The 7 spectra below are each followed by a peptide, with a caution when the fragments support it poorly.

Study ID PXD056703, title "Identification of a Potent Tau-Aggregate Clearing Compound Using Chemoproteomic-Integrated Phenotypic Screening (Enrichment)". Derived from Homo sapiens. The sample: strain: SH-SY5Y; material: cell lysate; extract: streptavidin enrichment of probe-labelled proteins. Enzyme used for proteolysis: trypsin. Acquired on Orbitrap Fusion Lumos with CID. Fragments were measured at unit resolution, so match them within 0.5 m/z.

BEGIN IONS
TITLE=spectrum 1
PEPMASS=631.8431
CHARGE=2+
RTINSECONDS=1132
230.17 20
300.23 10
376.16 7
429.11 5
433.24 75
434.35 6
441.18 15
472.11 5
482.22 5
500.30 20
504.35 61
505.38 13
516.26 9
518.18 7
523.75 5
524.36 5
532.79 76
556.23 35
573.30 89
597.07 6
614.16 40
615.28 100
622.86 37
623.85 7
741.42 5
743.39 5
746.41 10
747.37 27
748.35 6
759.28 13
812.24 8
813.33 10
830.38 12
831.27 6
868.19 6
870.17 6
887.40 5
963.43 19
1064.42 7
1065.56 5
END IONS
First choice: VVTSENEAGK(+229.16) (prob. 99%)
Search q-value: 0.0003; Protein's organism: Homo sapiens
Marked peaks: 300.23: b3 | 376.16: y1 | 433.24: y2 | 434.35: y2 iso1 | 482.22: y7^2 | 504.35: y3 | 505.38: y3 iso1 | 516.26: b5 | 523.75: y8-H2O^2 | 532.79: y8^2 | 573.30: y9-H2O^2 | 615.28: y4-H2O | 622.86: precursor-H2O^2 | 741.42: b7-H2O | 747.37: y5 | 748.35: y5 iso1 | 759.28: b7 | 812.24: b8-H2O | 813.33: b8-NH3 | 830.38: b8 | 831.27: b8 iso1 | 887.40: b9 | 963.43: y7 | 1064.42: y8 | 1065.56: y8 iso1

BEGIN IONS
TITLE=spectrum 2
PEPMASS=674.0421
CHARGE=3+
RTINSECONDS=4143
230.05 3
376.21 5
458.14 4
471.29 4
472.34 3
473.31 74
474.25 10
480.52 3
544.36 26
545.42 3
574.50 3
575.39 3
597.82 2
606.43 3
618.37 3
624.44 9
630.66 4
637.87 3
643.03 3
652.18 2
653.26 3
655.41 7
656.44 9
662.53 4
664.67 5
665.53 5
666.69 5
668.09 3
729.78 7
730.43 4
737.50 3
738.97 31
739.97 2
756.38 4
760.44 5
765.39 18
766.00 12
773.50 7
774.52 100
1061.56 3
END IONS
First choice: K(+229.16)DSSSVVEWTQAPK(+229.16) (prob. 50%) / (+229.16)-KDSSSVVEWTQAPK(+229.16) (prob. 35%)
Protein's organism: Homo sapiens
Marked peaks (first sequence): 376.21: y1 | 473.31: y2 or b2 | 544.36: y3 | 545.42: y3 iso1 | 624.44: b9^2 | 655.41: y4-NH3 | 738.97: b11^2 | 765.39: b12-H2O^2 or y12-H2O^2 | 773.50: y5 | 774.52: y12^2 or b12^2 | 1061.56: b8

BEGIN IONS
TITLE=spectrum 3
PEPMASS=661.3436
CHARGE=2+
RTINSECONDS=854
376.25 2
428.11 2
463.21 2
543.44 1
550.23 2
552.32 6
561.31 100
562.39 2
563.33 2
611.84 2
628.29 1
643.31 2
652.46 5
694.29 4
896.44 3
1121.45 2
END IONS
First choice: VTPQSDGSSSK(+229.16) (prob. 99%)
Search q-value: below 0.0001; Protein's organism: Homo sapiens
Marked peaks: 376.25: y1 | 463.21: y2 | 550.23: y3 | 552.32: y9-H2O^2 | 561.31: y9^2 | 628.29: b6 | 652.46: precursor-H2O^2 | 694.29: y5 | 896.44: y7 | 1121.45: y9

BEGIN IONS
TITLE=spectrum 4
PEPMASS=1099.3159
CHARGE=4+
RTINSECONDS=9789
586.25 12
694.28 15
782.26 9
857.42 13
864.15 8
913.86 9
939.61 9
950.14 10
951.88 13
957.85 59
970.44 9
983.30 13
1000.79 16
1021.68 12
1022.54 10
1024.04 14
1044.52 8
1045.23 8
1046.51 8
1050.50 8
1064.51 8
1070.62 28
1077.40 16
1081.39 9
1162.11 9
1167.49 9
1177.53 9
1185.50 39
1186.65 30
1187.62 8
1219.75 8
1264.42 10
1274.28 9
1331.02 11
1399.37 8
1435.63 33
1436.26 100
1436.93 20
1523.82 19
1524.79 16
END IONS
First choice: (+229.16)-GYEDYLQSPLQPLM(+15.99)DNLESQTYEVFEK(+229.16)DPIK(+229.16) as its M+1 isotope (prob. 85%)
Protein's organism: Homo sapiens
Marked peaks: 586.25: y3 | 694.28: b4 | 782.26: y9^2 | 857.42: b5 | 957.85: y20^3 | 970.44: b6 | 1021.68: y13^2 | 1046.51: b16-H2O^2 | 1070.62: y23^3 or a7 | 1081.39: b7-NH3 | 1167.49: b8-H2O or b18-H2O^2 | 1185.50: b8 | 1186.65: b8 iso1 | 1264.42: b9-H2O | 1331.02: y18^2 | 1435.63: y20^2 | 1523.82: b11 | 1524.79: b11 iso1

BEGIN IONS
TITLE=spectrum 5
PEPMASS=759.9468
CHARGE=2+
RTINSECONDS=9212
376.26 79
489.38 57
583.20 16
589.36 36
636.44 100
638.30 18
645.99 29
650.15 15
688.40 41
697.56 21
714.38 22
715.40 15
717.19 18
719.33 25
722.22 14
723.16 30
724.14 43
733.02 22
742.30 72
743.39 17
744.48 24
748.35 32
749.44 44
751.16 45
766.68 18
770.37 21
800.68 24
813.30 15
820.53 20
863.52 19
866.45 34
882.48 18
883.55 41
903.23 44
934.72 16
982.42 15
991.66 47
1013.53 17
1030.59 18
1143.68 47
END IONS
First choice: DLLWGNAIFLK(+229.16) (prob. 99%)
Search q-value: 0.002; Protein's organism: Homo sapiens
Marked peaks: 376.26: y1 | 489.38: y2 | 589.36: y8^2 | 636.44: y3 | 645.99: y9^2 | 749.44: y4 | 751.16: precursor-H2O^2 | 770.37: b7 | 820.53: y5 | 866.45: b8-NH3 | 883.55: b8 | 934.72: y6 | 991.66: y7 | 1013.53: b9-NH3 | 1030.59: b9 | 1143.68: b10

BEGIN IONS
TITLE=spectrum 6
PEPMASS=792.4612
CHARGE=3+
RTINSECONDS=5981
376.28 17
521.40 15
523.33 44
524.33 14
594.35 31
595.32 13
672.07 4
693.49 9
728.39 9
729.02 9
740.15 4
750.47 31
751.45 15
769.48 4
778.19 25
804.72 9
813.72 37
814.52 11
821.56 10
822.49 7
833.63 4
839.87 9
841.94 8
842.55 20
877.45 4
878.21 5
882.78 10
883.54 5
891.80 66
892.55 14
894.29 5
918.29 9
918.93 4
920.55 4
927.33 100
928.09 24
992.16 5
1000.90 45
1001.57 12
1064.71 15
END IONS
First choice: K(+229.16)VQGGALEDSQLVAGVAFK(+229.16) (prob. 85%) / (+229.16)-KVQGGALEDSQLVAGVAFK(+229.16) (prob. 10%)
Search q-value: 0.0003; Protein's organism: Homo sapiens
Marked peaks (first sequence): 376.28: y1 | 523.33: y2 | 524.33: y2 iso1 | 594.35: y3 | 595.32: y3 iso1 | 672.07: b11^2 | 693.49: y4 | 728.39: b12^2 | 750.47: y5 | 751.45: y5 iso1 | 778.19: b13^2 | 813.72: b14^2 | 821.56: y6 | 841.94: b15^2 | 891.80: b16^2 | 920.55: y7 | 927.33: b17^2 | 1000.90: b18^2

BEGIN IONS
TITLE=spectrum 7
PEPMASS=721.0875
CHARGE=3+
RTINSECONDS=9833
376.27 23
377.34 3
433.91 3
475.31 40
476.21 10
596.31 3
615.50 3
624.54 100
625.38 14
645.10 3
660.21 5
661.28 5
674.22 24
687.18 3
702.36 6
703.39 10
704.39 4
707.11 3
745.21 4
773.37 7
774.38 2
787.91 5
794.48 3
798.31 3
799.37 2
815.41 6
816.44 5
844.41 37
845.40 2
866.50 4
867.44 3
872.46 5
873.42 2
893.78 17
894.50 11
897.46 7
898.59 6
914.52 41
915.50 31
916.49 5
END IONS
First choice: IEVVNFLVPNAVYDIVK(+229.16) (prob. 90%)
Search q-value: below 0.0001; Protein's organism: Homo sapiens
Marked peaks: 376.27: y1 | 377.34: y1 iso1 | 475.31: y2 | 476.21: y2 iso1 | 624.54: y9^2 | 674.22: y10^2 | 702.36: b6 | 703.39: y4 | 704.39: y4 iso1 | 815.41: b7 | 844.41: b15^2 | 866.50: y5 | 893.78: b16^2 | 897.46: b8-NH3 | 914.52: b8